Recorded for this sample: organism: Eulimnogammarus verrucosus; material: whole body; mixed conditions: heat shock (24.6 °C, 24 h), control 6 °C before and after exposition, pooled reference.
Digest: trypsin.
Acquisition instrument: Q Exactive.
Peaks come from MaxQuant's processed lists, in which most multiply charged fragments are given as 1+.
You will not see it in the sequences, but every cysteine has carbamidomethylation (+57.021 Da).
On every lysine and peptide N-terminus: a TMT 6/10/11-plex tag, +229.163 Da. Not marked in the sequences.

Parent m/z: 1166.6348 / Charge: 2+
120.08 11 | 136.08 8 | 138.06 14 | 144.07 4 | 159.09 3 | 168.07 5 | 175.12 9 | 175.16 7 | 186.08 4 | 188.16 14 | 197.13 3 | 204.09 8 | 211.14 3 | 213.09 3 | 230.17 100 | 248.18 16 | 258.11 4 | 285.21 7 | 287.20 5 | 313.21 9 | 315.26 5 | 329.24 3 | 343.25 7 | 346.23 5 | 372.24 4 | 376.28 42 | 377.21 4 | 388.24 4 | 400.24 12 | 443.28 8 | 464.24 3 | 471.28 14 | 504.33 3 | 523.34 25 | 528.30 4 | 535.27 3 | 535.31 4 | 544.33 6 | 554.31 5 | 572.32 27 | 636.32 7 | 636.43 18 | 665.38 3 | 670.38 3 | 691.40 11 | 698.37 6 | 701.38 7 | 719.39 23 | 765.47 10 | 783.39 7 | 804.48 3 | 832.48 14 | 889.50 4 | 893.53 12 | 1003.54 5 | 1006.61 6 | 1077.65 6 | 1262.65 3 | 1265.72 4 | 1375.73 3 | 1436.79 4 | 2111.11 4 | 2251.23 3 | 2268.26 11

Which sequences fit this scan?
#1 M(+15.99)SATFIGNSTAIQEIFK (confident, 99%)

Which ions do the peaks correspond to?
230.17 = cleaved tag | 376.28 = y1 | 572.32 = b4-CH4SO | 523.34 = y2 | 719.39 = b5-CH4SO | 636.43 = y3 | 471.28 = b3-CH4SO | 832.48 = b6-CH4SO | 893.53 = y5 | 400.24 = b2-CH4SO | 120.08 = immonium F | 765.47 = y4 | 783.39 = b5 | 636.32 = b4 | 1077.65 = y7 | 1006.61 = y6 | 1003.54 = b8-CH4SO | 889.50 = b7-CH4SO | 377.21 = b1 | 1265.72 = y9 | 1436.79 = y11 | 464.24 = b2 | 1262.65 = b11-CH4SO | 535.27 = b3 | 1375.73 = b12-CH4SO

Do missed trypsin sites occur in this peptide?
Count: 0.